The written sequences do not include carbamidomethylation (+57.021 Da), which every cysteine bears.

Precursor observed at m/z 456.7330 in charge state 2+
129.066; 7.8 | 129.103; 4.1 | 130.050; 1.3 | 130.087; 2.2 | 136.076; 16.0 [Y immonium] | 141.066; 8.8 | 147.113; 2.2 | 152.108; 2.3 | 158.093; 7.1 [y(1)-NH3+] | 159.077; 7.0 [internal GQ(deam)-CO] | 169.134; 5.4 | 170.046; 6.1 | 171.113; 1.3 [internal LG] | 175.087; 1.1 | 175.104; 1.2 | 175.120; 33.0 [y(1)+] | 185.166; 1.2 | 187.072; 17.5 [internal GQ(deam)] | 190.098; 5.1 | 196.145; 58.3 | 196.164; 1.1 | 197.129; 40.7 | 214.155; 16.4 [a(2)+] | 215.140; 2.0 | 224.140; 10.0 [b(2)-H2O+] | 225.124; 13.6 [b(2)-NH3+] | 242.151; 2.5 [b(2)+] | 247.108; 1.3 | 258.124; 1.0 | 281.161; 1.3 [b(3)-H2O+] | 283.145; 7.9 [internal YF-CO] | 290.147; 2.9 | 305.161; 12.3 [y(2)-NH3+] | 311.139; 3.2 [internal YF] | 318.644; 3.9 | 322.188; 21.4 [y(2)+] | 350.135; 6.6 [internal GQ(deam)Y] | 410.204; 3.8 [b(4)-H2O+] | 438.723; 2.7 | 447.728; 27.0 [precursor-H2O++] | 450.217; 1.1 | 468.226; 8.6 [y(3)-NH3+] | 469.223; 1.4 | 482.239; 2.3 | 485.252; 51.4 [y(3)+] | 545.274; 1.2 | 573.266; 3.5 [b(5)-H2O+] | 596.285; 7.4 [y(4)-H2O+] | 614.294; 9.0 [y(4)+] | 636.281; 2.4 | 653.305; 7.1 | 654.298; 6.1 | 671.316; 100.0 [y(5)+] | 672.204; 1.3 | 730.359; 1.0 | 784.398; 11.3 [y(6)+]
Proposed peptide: QLGQ(deam)YFR - confident, 99%
Modifications: deamidation on Q4; Molecular formula: C42H61N11O12; Precursor error: +1.5 ppm; Bonds covered: 6 of 6; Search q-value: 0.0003; Source protein: Carbonic anhydrase 14 (CA14, Q9ULX7); Species: Homo sapiens; Precursor neutral mass: 911.451 Da

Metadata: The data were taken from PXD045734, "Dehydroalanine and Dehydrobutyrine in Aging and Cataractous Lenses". Organism of origin: Homo sapiens. Recorded for this sample: material: lens fiber cells; extract: urea-insoluble fraction. Protease: trypsin. Spectra were recorded on Q Exactive using HCD fragmentation.